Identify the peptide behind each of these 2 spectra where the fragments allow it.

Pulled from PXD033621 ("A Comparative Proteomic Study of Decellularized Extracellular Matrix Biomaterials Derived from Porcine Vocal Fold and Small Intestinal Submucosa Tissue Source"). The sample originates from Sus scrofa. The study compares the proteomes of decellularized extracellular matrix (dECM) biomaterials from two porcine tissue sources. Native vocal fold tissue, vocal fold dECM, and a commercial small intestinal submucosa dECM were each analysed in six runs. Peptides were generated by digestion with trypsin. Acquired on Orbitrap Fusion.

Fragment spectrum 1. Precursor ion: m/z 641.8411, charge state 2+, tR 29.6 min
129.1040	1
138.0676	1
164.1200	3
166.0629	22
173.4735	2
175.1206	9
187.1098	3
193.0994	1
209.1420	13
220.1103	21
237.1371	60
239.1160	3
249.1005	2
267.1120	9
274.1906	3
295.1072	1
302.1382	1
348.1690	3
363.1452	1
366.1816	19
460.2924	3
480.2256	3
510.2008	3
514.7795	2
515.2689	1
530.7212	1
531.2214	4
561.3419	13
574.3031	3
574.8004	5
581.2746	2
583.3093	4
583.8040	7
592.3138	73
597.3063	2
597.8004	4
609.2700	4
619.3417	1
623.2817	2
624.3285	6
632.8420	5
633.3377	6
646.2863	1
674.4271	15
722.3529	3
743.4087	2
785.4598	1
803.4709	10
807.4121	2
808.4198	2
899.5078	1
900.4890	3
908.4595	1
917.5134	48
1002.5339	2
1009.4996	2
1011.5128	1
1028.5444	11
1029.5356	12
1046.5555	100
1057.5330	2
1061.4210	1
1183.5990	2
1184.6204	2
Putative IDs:
#1 VHENEITK[+58.0055]VR 0.75
Labelled peaks: y1 = 175.12 | y2 = 274.19 | y3 = 460.29 | y4 = 561.34 | y5 = 674.43 | y6 = 803.47 | y7 = 917.51 | y8 = 1046.56 | y9^2 = 592.31 | b2 = 237.14 | b3 = 366.18 | b4 = 480.23 | b5 = 609.27 | b6 = 722.35 | b8 = 1009.50 | y6-H2O = 785.46 | y7-H2O = 899.51 | y7-NH3 = 900.49 | y8-H2O = 1028.54 | y8-NH3 = 1029.54 | y8-H2O^2 = 514.78 | y8-NH3^2 = 515.27 | y9-H2O^2 = 583.31 | y9-NH3^2 = 583.80 | b3-H2O = 348.17 | a2 = 209.14 | a5 = 581.27 | precursor-H2O^2 = 632.84 | precursor-NH3^2 = 633.34 | int HE-CO = 239.12 | int HE-H2O = 249.10 | int HE = 267.11 | int HENE = 510.20

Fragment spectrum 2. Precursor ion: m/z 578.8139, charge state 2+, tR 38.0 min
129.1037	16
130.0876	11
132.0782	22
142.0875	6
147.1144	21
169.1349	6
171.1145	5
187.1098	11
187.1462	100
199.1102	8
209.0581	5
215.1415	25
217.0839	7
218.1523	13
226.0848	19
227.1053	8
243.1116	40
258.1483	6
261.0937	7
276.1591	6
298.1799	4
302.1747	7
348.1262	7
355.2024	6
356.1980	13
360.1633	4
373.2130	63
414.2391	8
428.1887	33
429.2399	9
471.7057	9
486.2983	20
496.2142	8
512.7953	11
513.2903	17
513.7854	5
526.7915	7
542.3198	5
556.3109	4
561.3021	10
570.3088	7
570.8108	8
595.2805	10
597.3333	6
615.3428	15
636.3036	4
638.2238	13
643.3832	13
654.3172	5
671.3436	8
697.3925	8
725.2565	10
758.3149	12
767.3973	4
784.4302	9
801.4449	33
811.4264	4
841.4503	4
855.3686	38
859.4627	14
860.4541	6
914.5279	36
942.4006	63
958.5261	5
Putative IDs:
#1 NQLK[+58.0055]ELPEK 0.75
Labelled peaks: y1 = 147.11 | y2 = 276.16 | y3 = 373.21 | y4 = 486.30 | y5 = 615.34 | y6 = 801.44 | y7 = 914.53 | b2 = 243.11 | b3 = 356.20 | b5 = 671.34 | b6 = 784.43 | y1-H2O = 129.10 | y1-NH3 = 130.09 | y2-H2O = 258.15 | y3-H2O = 355.20 | y5-H2O = 597.33 | y8-H2O^2 = 512.80 | y8-NH3^2 = 513.29 | b2-NH3 = 226.08 | b5-NH3 = 654.32 | b6-NH3 = 767.40 | precursor-NH3^2 = 570.31 | int LK[+58.0055]E = 429.24 | precursor-NH3^2 M+1 = 570.81